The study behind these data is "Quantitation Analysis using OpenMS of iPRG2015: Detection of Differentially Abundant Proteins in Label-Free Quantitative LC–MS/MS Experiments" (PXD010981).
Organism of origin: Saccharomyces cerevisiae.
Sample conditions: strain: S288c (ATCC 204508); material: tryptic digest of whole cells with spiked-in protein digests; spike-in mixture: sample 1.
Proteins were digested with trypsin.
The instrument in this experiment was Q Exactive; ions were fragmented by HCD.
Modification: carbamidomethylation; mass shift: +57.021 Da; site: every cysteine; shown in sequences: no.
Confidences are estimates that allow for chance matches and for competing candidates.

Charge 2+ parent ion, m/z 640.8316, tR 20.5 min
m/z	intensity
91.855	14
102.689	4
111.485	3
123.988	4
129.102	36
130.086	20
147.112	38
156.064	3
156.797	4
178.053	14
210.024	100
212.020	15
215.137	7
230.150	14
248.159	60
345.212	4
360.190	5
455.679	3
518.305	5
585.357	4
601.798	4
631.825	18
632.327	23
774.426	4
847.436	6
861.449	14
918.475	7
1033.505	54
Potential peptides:
1. RVYVNSQADTK (almost certain)
Mass error: -2.7 ppm
Intensity explained: 58%
Bonds covered: 6 of 10
From protein: Imidazole glycerol phosphate synthase hisHF (HIS7, P33734)
Precursor neutral mass: 1279.649 Da
Order not fixed by the main ion series: R1-V4, N5-S6
Annotated peaks: 129.102 = y(1)-H2O | 130.086 = y(1)-NH3 | 147.112 = y(1) | 230.150 = y(2)-H2O | 248.159 = y(2) | 360.190 = b(6)²⁺ | 518.305 = b(4) | 631.825 = precursor-H2O²⁺ | 632.327 = precursor-H2O²⁺ 13C | 847.436 = b(7) | 918.475 = b(8) | 1033.505 = b(9)